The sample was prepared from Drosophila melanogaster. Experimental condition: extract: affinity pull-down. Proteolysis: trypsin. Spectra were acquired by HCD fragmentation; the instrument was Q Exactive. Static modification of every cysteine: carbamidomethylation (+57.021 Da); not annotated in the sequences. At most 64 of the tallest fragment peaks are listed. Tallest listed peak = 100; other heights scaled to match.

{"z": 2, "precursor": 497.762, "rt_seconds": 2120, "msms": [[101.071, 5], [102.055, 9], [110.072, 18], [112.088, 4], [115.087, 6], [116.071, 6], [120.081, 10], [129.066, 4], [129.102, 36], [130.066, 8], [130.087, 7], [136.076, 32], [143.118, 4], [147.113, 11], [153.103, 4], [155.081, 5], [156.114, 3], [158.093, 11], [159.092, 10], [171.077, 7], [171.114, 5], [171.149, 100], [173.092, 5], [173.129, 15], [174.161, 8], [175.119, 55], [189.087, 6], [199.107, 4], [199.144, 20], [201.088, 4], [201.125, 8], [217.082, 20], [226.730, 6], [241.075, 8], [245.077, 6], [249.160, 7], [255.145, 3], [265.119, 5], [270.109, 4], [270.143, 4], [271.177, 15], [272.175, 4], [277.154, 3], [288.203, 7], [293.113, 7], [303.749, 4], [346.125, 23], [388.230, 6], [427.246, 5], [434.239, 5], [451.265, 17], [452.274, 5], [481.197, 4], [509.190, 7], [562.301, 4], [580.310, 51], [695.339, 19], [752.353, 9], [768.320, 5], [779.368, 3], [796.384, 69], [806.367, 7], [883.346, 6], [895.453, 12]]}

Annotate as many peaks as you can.
y(1) 175.12 | y(2) 288.20 | y(3) 451.27 | y(4) 580.31 | y(5) 695.34 | y(6) 796.38 | y(7) 895.45 | b(2) 199.14 | y(1)-NH3 158.09 | y(2)-NH3 271.18 | y(3)-NH3 434.24 | y(4)-H2O 562.30 | a(2) 171.15 | internal VT-CO 173.13 | internal TD-CO 189.09 | internal VT 201.13 | internal TD 217.08 | internal DE 245.08 | internal YL-CO 249.16 | internal EY-CO 265.12 | internal YL 277.15 | internal EY 293.11 | internal TDE 346.13 | internal TDEY 509.19 | imm E 102.06 | imm R-NH3 112.09 | imm Y 136.08

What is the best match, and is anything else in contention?
VVTDEYLR
Confidence in the match: 0.99

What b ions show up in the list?
b2.

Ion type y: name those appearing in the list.
y1, y2, y3, y4, y5, y6 and y7.